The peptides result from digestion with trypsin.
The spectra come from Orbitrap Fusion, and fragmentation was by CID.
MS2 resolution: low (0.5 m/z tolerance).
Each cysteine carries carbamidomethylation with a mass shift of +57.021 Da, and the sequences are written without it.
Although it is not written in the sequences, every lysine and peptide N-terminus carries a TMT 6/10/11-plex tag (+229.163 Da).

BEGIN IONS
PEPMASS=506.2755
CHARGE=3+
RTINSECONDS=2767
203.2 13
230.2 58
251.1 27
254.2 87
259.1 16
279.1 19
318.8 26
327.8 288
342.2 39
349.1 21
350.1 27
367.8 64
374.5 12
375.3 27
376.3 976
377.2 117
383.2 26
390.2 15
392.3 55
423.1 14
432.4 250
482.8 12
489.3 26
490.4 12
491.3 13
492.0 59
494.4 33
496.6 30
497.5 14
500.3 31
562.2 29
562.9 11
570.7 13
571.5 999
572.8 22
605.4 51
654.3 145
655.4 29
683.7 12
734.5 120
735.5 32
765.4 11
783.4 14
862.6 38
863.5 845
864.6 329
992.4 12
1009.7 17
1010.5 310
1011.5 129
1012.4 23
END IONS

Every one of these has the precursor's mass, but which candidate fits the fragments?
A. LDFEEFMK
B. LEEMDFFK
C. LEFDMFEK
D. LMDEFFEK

Option A. Count the b and y ions that match: 10 for A, 1 for B, 5 for C and 2 for D.

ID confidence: 0.99
Annotated peaks:
ion	m/z
y(2) 2+	254.2
y(3) 2+	327.8
b(4) 2+	367.8
y(1)	376.3
y(1) iso1	377.2
y(4)-H2O 2+	383.2
y(4) 2+	392.3
b(5) 2+	432.4
y(2)-H2O	489.3
prec-H2O 3+	500.3
b(7) 2+	571.5
b(3)	605.4
y(3)	654.3
y(3) iso1	655.4
b(4)	734.5
b(4) iso1	735.5
b(5)	863.5
b(5) iso1	864.6
b(6)	1010.5
b(6) iso1	1011.5